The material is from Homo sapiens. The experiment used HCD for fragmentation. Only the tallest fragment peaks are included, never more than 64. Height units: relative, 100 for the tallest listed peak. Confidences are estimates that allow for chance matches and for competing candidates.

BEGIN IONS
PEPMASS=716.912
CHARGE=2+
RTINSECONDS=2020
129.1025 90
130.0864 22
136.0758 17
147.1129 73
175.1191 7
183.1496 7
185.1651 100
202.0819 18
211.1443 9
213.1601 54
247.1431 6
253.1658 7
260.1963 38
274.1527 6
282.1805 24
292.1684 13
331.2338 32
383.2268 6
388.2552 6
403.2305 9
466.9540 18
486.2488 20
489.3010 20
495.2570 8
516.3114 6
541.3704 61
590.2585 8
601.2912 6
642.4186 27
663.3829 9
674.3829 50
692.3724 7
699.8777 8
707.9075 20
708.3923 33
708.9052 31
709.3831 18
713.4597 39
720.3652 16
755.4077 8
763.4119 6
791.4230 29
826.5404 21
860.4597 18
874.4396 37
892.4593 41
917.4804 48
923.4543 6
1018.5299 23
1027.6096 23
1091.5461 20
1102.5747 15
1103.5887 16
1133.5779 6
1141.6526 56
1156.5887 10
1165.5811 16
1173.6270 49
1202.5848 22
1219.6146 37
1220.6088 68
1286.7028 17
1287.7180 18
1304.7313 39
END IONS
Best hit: KYNSNLATPIAIK, high
Elemental formula: C65H109N17O19
Monoisotopic mass: 1431.8086 Da
Matched intensity: 58%
Bonds covered: 11 of 12
Source protein: Spindle and kinetochore-associated protein 3 (SKA3, Q8IX90)
Neutral mass: 1431.809 Da
Fragment assignments: 129.1025 -> y1-H2O+, 130.0864 -> y1-NH3+, 136.0758 -> Imm-Y, 147.1129 -> y1+, 183.1496 -> internal PI-CO, 202.0819 -> internal NS, 211.1443 -> internal PI, 260.1963 -> y2+, 274.1527 -> b2-H2O+, 282.1805 -> internal PIA, 292.1684 -> b2+, 331.2338 -> y3+, 383.2268 -> internal LATP, 486.2488 -> b9-H2O++, 495.2570 -> b9++, 541.3704 -> y5+, 590.2585 -> b5-NH3+, 642.4186 -> y6+, 692.3724 -> a6+, 707.9075 -> p-H2O++, 708.3923 -> p-NH3++, 713.4597 -> y7+, 720.3652 -> b6+, 826.5404 -> y8+, 874.4396 -> b8-H2O+, 892.4593 -> b8+, 1027.6096 -> y10+, 1102.5747 -> b10+, 1141.6526 -> y11+, 1156.5887 -> b11-NH3+, 1173.6270 -> b11+, 1286.7028 -> b12+, 1287.7180 -> y12-NH3+, 1304.7313 -> y12+